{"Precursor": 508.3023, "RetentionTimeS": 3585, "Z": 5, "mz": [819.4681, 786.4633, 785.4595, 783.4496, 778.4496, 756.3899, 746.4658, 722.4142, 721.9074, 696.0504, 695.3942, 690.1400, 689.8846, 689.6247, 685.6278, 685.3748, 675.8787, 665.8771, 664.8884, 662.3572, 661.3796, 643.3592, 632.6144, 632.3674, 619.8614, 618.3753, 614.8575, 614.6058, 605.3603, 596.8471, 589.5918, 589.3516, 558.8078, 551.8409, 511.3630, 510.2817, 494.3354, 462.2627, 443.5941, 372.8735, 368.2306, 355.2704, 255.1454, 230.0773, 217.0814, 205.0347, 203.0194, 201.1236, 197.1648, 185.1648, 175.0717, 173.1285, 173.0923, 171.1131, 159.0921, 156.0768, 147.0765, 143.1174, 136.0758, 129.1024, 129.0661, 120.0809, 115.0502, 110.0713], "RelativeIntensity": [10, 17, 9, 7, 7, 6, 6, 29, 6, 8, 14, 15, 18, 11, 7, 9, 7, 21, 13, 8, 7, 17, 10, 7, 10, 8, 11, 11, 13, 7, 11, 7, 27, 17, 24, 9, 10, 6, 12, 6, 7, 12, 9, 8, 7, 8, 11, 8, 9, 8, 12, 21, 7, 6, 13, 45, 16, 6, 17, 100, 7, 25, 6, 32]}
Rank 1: KLLVGVDEKLNPEDIKKHLLVH (confident, 99%)
Mods: none
Theoretical neutral mass: 2536.4741 Da
Precursor error: +0.4 ppm
Matched intensity: 30%
Backbone bonds with an ion: 14 of 21
Source protein: ATP-citrate synthase (ACLY, P53396)
Residues: 151-172
Taxon: Homo sapiens
Stretches of unproven order: K1-L3, D7-K9, P12-E13, I15-K16, H18-L19
Peak assignments: y1+ (156.0768), y2+ (255.1454), y3+ (368.2306), y5+ (618.3753), y6+ (746.4658), y8++ (494.3354), y9++ (551.8409), y11++ (664.8884), y11+++ (443.5941), y12++ (721.9074), y13++ (778.4496), y16+++ (643.3592), y18+++ (695.3942), b3+ (355.2704), b5+ (511.3630), b11++ (605.3603), b11-NH3++ (596.8471), Imm-H (110.0713)

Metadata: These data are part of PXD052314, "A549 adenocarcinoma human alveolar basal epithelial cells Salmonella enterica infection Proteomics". Organisms in this study: Escherichia coli and Homo sapiens. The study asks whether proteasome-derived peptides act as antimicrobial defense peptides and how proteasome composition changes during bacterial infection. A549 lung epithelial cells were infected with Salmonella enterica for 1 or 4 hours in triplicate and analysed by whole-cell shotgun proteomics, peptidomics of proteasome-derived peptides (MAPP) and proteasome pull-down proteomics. These are peptides measured without any protease digest. Fragmentation: HCD; instrument: Orbitrap Exploris 480.